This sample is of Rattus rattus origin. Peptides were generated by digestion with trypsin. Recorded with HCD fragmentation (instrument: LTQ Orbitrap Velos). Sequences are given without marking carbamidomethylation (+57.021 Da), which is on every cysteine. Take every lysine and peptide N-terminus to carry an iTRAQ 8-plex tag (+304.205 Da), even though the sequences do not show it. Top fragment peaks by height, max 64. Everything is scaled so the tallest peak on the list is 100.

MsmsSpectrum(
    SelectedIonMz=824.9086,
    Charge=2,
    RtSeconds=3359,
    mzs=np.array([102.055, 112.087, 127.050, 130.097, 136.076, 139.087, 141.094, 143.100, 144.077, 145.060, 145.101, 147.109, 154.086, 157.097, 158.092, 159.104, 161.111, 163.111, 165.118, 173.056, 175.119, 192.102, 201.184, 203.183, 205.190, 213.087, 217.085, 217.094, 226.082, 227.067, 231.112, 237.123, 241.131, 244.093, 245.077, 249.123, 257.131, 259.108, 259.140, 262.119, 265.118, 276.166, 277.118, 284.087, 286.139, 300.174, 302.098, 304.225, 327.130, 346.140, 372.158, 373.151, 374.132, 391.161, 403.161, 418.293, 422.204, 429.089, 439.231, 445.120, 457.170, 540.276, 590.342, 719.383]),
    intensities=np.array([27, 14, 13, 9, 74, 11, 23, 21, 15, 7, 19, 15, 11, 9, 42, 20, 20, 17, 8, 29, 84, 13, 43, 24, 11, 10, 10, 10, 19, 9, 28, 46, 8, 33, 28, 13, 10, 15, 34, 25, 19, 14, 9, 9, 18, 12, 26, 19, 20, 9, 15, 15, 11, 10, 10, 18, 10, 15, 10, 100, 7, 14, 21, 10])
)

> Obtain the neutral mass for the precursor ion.
1647.803 Da [(m/z − 1.00728) × 2].

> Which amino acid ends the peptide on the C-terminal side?
Residue: arginine (R).

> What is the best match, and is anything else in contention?
IGDEFNETYTR (prob. 99%)

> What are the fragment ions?
  102.06 imm E
  112.09 imm R-NH3
  136.08 imm Y
  158.09 y1-NH3
  175.12 y1
  259.14 y2-NH3
  276.17 y2
  284.09 int GDE-H2O
  302.10 int GDE
  373.15 int EFN-H2O
  391.16 int EFN
  418.29 b1
  422.20 y3-NH3
  439.23 y3
  540.28 y4
  590.34 b3
  719.38 b4

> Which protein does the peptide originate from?
Bcl-2-like protein 11 (Bcl2l11, O88498, Rattus norvegicus), residues 153 to 163.

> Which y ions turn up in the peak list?
y1, y2, y3 and y4.

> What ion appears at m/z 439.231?
That peak, m/z 439.231, is y3: the last 3 residues (YTR), charge 1+.

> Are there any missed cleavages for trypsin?
None were missed.